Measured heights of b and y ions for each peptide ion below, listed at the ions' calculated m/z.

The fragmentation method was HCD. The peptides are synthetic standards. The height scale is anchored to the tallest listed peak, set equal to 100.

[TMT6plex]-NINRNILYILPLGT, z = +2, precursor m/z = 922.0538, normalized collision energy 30
290.171	3	y3+
344.213	2	b1+
387.224	49	y4+
500.308	13	y5+
534.330	8	b7++
615.861	40	b8++
672.404	73	b9++
728.945	100	b10++
777.472	12	b11++
834.014	21	b12++
862.525	13	b13++
954.568	2	b6+
1067.652	6	b7+
1230.716	8	b8+
1343.800	16	b9+
1386.810	1	y12+
1456.884	44	b10+

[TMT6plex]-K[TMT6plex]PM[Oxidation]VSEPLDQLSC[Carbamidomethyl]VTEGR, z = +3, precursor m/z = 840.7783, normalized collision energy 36
175.119	16	y1+
181.095	6	y3++
232.140	45	y2+
294.218	34	b1++
342.744	5	b2++
361.183	8	y3+
416.262	14	b3++
462.231	24	y4+
465.796	15	b4++
509.312	24	b5++
561.299	15	y5+
573.833	65	b6++
587.428	78	b1+
622.360	19	b7++
678.902	14	b8++
684.481	1	b2+
687.838	22	y12++
721.330	27	y6+
736.415	42	b9++
800.444	26	b10++
808.362	100	y7+
831.516	2	b3+
856.987	8	b11++
900.503	6	b12++
921.446	53	y8+
930.585	5	b4+
1017.617	5	b5+
1049.504	86	y9+
1146.659	18	b6+
1164.531	70	y10+
1277.615	24	y11+
1374.668	100	y12+
1471.823	2	b9+
1503.711	11	y13+
1590.743	15	y14+
1689.811	5	y15+
1933.899	2	y17+

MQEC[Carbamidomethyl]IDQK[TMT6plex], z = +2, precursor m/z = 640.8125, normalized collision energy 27
260.106	69	b2+
376.276	55	y1+
389.149	36	b3+
446.742	7	y5++
504.334	48	y2+
511.263	13	y6++
549.180	22	b4+
575.292	9	y7++
619.361	100	y3+
662.264	9	b5+
732.445	39	y4+
777.291	6	b6+
892.476	47	y5+
1021.519	70	y6+

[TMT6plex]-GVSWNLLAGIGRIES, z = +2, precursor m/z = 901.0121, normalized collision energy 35
106.050	1	y1+
235.092	3	y2+
287.192	83	b1+
348.177	6	y3+
386.260	99	b2+
473.292	75	b3+
504.278	7	y4+
561.299	35	y5+
659.371	31	b4+
674.383	9	y6+
727.427	86	b12++
731.405	45	y7+
773.414	100	b5+
783.970	11	b13++
802.442	53	y8+
848.491	98	b14++
886.498	96	b6+
915.526	42	y9+
999.582	56	b7+
1028.610	24	y10+
1070.620	36	b8+
1127.641	37	b9+
1142.653	30	y11+
1240.725	11	b10+
1297.747	4	b11+
1328.732	20	y12+
1415.764	32	y13+
1514.833	5	y14+

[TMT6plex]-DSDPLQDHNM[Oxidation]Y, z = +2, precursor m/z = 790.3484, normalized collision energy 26
329.117	2	y2+
345.197	6	b1+
443.159	12	y3+
547.256	100	b3+
569.272	19	b8++
580.218	15	y4+
626.294	71	b9++
644.309	2	b4+
695.245	13	y5+
699.812	50	b10++
757.393	15	b5+
823.304	6	y6+
885.452	21	b6+
1000.478	37	b7+
1033.441	42	y8+
1137.537	15	b8+
1235.500	4	y10+

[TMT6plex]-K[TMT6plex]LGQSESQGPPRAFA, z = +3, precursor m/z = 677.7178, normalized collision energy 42
294.218	55	b1++
350.760	25	b2++
379.270	53	b3++
443.300	68	b4++
464.262	11	y4+
486.816	56	b5++
551.337	100	b6++
561.314	28	y5+
587.428	33	b1+
594.853	61	b7++
658.367	50	y6+
658.882	42	b8++
687.393	86	b9++
700.512	12	b2+
715.389	67	y7+
757.534	14	b3+
843.447	17	y8+
885.592	7	b4+
930.479	52	y9+
972.624	4	b5+
1059.522	12	y10+
1101.667	9	b6+
1146.554	23	y11+
1188.699	5	b7+
1274.612	5	y12+
1331.634	18	y13+
1444.718	15	y14+

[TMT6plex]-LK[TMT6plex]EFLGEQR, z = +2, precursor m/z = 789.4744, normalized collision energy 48
175.119	100	y1+
303.178	99	y2+
343.254	64	b1+
432.220	5	y3+
488.815	19	b4++
489.242	16	y4+
573.868	6	b6++
602.326	9	y5+
638.389	2	b7++
700.512	14	b2+
702.419	2	b8++
749.394	21	y6+
829.555	17	b3+
878.437	4	y7+
976.623	4	b4+
1089.707	2	b5+
1146.729	2	b6+
1235.695	2	y8+